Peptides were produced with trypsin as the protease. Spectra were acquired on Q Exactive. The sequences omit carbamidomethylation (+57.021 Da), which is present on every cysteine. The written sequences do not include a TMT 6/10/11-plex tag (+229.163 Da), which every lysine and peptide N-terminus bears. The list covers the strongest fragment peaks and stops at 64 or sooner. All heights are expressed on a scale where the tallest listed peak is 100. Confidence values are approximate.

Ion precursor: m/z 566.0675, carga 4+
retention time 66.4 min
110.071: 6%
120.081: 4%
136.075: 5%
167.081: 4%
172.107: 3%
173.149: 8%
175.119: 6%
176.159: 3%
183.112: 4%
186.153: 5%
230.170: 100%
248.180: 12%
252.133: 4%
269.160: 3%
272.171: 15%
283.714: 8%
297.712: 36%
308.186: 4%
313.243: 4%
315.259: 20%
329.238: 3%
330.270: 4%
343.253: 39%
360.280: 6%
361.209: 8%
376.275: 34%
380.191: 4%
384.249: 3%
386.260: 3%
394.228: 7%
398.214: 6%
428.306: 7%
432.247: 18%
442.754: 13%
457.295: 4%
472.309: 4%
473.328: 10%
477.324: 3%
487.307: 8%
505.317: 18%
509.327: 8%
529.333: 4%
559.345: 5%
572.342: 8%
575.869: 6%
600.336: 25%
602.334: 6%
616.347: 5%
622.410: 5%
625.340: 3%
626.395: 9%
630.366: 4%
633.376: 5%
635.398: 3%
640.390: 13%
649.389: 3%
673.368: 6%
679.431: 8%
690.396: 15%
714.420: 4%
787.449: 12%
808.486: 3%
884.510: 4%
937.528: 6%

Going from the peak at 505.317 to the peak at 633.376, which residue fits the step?
The step is 128.059; glutamine (Q) has residue mass 128.059 and matches it.

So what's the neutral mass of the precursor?
It comes to 2260.241 Da, via (m/z − 1.00728) × 4.

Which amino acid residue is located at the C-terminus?
Lysine, K.

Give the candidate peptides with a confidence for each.
#1 LPS[Phospho]LGNKEPPGQEK (almost certain)

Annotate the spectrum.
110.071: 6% unassigned
120.081: 4% unassigned
136.075: 5% unassigned
167.081: 4% unassigned
172.107: 3% unassigned
173.149: 8% unassigned
175.119: 6% unassigned
176.159: 3% unassigned
183.112: 4% unassigned
186.153: 5% unassigned
230.170: 100% tag ion
248.180: 12% unassigned
252.133: 4% int. PPG
269.160: 3% unassigned
272.171: 15% unassigned
283.714: 8% unassigned
297.712: 36% unassigned
308.186: 4% y3-H2O²⁺
313.243: 4% unassigned
315.259: 20% a1
329.238: 3% unassigned
330.270: 4% unassigned
343.253: 39% b1
360.280: 6% unassigned
361.209: 8% unassigned
376.275: 34% y1
380.191: 4% int. PPGQ
384.249: 3% unassigned
386.260: 3% unassigned
394.228: 7% y5²⁺
398.214: 6% unassigned
428.306: 7% unassigned
432.247: 18% unassigned
442.754: 13% y6²⁺
457.295: 4% unassigned
472.309: 4% unassigned
473.328: 10% unassigned
477.324: 3% unassigned
487.307: 8% y2-H2O
505.317: 18% y2
509.327: 8% b3-H3PO4
529.333: 4% unassigned
559.345: 5% unassigned
572.342: 8% unassigned
575.869: 6% b7-H3PO4²⁺
600.336: 25% unassigned
602.334: 6% unassigned
616.347: 5% y3-NH3
622.410: 5% b4-H3PO4
625.340: 3% unassigned
626.395: 9% unassigned
630.366: 4% unassigned
633.376: 5% y3
635.398: 3% unassigned
640.390: 13% b8-H3PO4²⁺
649.389: 3% unassigned
673.368: 6% y4-NH3
679.431: 8% b5-H3PO4
690.396: 15% y4
714.420: 4% unassigned
787.449: 12% y5
808.486: 3% unassigned
884.510: 4% unassigned
937.528: 6% unassigned

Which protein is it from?
Cystine/glutamate transporter (SLC7A11, Q9UPY5), residues 24 to 37.

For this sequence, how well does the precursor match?
Calc. m/z 566.0682, error -1.2 ppm.

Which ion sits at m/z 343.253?
Identity of m/z 343.253: b1 - the first residue (L), charge 1+.